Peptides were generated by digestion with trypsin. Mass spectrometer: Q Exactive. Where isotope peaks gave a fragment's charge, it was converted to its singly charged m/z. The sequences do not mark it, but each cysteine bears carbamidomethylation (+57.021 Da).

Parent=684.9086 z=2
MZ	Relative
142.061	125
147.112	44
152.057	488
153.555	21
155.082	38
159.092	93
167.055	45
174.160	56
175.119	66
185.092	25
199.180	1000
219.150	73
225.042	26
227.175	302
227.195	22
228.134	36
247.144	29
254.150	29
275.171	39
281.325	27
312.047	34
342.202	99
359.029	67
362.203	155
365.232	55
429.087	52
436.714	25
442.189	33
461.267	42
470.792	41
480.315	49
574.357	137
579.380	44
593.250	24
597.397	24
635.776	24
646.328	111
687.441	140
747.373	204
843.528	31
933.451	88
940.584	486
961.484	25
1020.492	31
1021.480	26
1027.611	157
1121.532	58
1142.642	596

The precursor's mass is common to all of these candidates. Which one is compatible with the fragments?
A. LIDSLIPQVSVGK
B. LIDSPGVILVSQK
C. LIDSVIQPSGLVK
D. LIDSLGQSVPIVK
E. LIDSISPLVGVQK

Best fit: B

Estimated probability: 99%
Marked peaks:
- y1, 147.112
- y2, 275.171
- y3, 362.203
- y4, 461.267
- y5, 574.357
- y6, 687.441
- y8, 843.528
- y9, 940.584
- y9^2, 470.792
- y10, 1027.611
- y11, 1142.642
- b2, 227.175
- b3, 342.202
- a2, 199.180
- int. PG, 155.082
- int. SP, 185.092
- int. PGV, 254.150
- int. PGVIL, 480.315